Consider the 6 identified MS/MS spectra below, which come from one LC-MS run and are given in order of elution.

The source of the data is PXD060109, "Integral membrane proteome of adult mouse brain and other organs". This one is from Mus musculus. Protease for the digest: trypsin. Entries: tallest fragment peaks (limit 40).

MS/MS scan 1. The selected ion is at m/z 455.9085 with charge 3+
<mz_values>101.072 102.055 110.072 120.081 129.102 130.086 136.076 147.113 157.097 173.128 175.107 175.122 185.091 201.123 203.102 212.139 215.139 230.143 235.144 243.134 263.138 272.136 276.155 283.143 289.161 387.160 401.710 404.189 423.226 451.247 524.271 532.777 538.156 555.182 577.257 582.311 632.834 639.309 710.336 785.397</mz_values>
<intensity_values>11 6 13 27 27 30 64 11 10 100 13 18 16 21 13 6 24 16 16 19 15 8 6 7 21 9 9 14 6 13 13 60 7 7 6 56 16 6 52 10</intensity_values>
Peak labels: 136.076 = imm(Y), 532.777 = y(8)^2, 582.311 = y(9)^2, 185.091 = b(2)-H2O, 230.143 = y(3)^2, 632.834 = y(10)^2, 203.102 = b(2), 451.247 = y(7)^2, 175.107 = a(2), 101.072 = imm(Q), 785.397 = y(6)-NH3, 401.710 = y(6)^2, 102.055 = imm(E)
Leading candidate: TTVYVVEDQRR [0.99]
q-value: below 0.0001

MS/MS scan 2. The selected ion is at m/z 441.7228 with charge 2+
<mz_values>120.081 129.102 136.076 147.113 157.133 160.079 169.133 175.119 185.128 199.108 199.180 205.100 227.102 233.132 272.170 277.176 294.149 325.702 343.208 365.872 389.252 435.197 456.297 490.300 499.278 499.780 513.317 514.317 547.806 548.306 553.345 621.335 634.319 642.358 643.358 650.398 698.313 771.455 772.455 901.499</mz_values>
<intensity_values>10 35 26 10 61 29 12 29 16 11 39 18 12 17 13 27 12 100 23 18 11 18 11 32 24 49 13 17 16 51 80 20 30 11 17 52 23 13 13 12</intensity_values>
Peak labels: 157.133 = a(2), 129.102 = y(1)-H2O, 634.319 = y(6)-CH4SO, 698.313 = y(6), 185.128 = b(2), 294.149 = y(2), 120.081 = imm(F), 147.113 = y(1)
Leading candidate: AIADFAM[Oxidation]K [0.90]
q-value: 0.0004

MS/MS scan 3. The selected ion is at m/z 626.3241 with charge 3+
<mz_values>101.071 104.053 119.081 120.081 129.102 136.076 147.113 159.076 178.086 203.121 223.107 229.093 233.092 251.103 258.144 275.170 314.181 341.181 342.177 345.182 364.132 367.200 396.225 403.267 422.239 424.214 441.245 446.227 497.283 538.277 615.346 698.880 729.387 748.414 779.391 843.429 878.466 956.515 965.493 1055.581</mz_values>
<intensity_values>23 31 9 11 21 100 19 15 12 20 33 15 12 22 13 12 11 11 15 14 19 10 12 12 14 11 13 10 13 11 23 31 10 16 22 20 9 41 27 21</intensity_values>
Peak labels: 136.076 = imm(Y), 956.515 = y(8), 223.107 = a(2), 104.053 = imm(M), 698.880 = y(13)^2, 101.071 = imm(Q), 615.346 = y(5), 251.103 = b(2), 1055.581 = y(9), 129.102 = y(1)-H2O, 843.429 = y(7), 364.132 = b(3)-H2O, 147.113 = y(1), 748.414 = y(14)^2, 342.177 = INN internal, 229.093 = NN internal, 258.144 = y(2)-NH3, 441.245 = VINN internal, 233.092 = b(2)-H2O, 275.170 = y(2), 403.267 = y(3), 341.181 = PDK internal, 729.387 = y(6)
Leading candidate: YSMVGGNLVINNPDKQK [0.99]
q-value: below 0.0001

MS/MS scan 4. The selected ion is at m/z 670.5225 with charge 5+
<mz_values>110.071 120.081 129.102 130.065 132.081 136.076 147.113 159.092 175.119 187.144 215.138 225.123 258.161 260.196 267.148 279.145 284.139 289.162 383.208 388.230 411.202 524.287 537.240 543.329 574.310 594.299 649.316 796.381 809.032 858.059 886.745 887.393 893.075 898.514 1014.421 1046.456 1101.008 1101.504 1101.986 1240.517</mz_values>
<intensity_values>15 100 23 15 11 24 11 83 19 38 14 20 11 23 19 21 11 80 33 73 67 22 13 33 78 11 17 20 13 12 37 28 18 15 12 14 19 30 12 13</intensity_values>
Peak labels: 120.081 = imm(F), 159.092 = imm(W), 289.162 = y(3), 574.310 = y(5), 388.230 = y(4), 1101.504 = b(19)^2 isotope, 279.145 = y(5)-NH3^2, 175.119 = y(1), 1101.008 = b(19)^2, 110.071 = imm(H), 537.240 = b(5), 1240.517 = b(11), 1014.421 = b(9)
Leading candidate: GQDHVDFSQPEPHTVLFHEPGSFSVWVGGR [0.90]
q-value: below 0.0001

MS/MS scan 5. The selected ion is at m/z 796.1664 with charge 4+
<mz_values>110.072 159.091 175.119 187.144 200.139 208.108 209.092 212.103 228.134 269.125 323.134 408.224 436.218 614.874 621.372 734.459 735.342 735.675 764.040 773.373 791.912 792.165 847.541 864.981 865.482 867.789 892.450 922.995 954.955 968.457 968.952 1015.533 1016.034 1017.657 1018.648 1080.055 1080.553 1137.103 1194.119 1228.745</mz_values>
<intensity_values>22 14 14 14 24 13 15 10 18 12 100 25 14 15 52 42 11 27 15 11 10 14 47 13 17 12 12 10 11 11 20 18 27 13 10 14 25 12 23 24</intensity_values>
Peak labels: 323.134 = b(3)-NH3, 621.372 = y(5), 847.541 = y(7), 734.459 = y(6), 1016.034 = y(17)^2 isotope, 1080.553 = y(18)^2 isotope, 200.139 = NL-CO internal, 1228.745 = y(11), 110.072 = imm(H), 968.952 = b(16)-NH3^2, 228.134 = NL internal, 1015.533 = y(17)^2, 865.482 = y(15)^2 isotope, 209.092 = b(2)-NH3, 614.874 = y(11)^2, 175.119 = y(1), 159.091 = imm(W), 1080.055 = y(18)^2, 436.218 = b(4)-NH3, 792.165 = prec-NH3^4 isotope, 208.108 = b(2)-H2O, 864.981 = y(15)^2, 269.125 = PNG internal, 892.450 = b(8)-H2O, 968.457 = b(16)-H2O^2, 791.912 = prec-NH3^4, 212.103 = PN internal
Leading candidate: QPNLETINLEWDHPEHPNGILIGYILR [0.90]
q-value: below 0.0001

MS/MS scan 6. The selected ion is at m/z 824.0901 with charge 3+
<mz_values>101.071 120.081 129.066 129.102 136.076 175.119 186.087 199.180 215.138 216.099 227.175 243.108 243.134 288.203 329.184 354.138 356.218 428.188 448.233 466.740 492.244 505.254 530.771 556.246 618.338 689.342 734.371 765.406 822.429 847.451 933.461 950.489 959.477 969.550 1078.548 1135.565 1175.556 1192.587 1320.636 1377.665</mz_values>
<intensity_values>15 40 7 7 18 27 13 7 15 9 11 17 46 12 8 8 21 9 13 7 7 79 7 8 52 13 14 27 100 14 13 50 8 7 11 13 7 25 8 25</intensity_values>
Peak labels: 822.429 = y(7), 505.254 = y(4), 618.338 = y(5), 950.489 = y(8), 243.134 = b(2), 120.081 = imm(F), 175.119 = y(1), 765.406 = y(6), 1377.665 = y(14), 1192.587 = y(11), 356.218 = b(3), 136.076 = imm(Y), 243.108 = GGQ internal, 215.138 = a(2), 101.071 = imm(Q), 847.451 = b(7), 734.371 = b(6), 448.233 = y(3), 186.087 = GQ internal, 689.342 = y(14)^2, 933.461 = y(8)-NH3, 1135.565 = y(10), 288.203 = y(2), 1078.548 = y(9), 216.099 = SQ internal, 329.184 = SQL internal, 1320.636 = y(13), 1175.556 = y(11)-NH3, 129.066 = GA internal, 492.244 = LYSQ internal
Leading candidate: LELYSQLFVGGAGGQQGFLGC[Carbamidomethyl]IR [0.99]
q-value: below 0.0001